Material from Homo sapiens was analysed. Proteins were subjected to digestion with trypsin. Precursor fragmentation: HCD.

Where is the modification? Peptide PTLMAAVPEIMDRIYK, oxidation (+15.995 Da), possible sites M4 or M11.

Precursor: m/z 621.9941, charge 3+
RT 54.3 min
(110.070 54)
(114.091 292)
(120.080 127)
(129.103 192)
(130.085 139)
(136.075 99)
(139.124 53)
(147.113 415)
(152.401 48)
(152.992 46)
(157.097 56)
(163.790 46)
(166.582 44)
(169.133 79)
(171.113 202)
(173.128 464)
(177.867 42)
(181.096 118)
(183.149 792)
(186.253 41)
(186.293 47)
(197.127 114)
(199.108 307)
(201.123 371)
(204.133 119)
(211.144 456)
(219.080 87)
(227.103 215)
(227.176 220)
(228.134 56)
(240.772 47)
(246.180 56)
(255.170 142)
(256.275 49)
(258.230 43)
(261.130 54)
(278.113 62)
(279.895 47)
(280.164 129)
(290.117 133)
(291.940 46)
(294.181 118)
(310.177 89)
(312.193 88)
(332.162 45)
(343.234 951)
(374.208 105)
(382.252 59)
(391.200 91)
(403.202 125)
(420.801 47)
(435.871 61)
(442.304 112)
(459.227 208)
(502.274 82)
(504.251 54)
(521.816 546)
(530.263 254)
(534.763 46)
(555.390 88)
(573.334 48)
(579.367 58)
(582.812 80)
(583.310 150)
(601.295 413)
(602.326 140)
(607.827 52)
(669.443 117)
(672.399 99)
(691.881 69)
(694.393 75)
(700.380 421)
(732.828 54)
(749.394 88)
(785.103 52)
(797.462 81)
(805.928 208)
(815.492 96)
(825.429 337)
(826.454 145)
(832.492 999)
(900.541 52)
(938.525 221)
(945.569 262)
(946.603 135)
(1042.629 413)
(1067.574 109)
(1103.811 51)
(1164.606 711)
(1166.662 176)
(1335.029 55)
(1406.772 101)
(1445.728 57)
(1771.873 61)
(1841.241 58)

Judged by b6 at 601.295, b7 at 700.380 and y9 at 1164.606, the fit is to M4 and not to M11. The modification sits at M4, so the peptide is PTLM[+15.9949]AAVPEIMDRIYK.

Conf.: 99%
Ions assigned:
1164.61,y9
700.38,b7
147.11,y1
601.30,b6
825.43,y6
199.11,b2
530.26,b5
938.53,y7
459.23,b4
171.11,a2
129.10,y1-18
130.09,y1-17
290.12,int M[+15.9949]AA
403.20,int LM[+15.9949]AA
294.18,b3-18
181.10,b2-18
1067.57,y8
136.08,Imm-Y
310.18,y2
312.19,b3
502.27,a5
582.81,y9^2+
694.39,y5
579.37,y4
332.16,int LM[+15.9949]A